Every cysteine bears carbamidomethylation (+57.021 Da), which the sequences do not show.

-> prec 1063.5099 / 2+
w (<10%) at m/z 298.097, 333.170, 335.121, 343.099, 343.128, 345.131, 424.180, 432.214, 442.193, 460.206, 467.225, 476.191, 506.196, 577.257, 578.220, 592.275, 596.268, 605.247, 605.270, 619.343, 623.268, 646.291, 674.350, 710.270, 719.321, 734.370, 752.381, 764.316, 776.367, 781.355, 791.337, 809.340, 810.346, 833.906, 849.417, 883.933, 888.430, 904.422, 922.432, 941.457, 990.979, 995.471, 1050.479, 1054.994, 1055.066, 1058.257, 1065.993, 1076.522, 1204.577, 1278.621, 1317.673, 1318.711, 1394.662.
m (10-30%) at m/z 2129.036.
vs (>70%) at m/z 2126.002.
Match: ESGSVYWIQDLNDSANLSK, probability 0.90
Chemical formula: C92H140N24O34; Theoretical neutral mass: 2124.9964 Da; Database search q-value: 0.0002; Organism: Caulobacter vibrioides
Explained peaks: 343.128 is b4-18, 442.193 is b5-18, 460.206 is b5, 605.247 is b6-18, 619.343 is y6, 623.268 is b6, 734.370 is y7, 752.381 is y13^2+, 781.355 is a7, 791.337 is b7-18, 809.340 is b7, 833.906 is y14^2+, 904.422 is b8-18, 922.432 is b8, 1050.479 is b9, 1054.994 is precursor-17^2+, 1076.522 is y10, 1204.577 is y11, 1278.621 is b11, 1317.673 is y12, 2126.002 is precursor

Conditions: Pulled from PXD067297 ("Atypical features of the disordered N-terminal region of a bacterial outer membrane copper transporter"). Sample from Caulobacter vibrioides NA1000. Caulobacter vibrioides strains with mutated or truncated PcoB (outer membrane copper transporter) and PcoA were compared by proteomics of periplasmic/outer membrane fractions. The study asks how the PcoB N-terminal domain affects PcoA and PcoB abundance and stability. Experimental condition: strain: NA1000; medium: PYE. The protease used was trypsin. Instrument used: timsTOF Pro.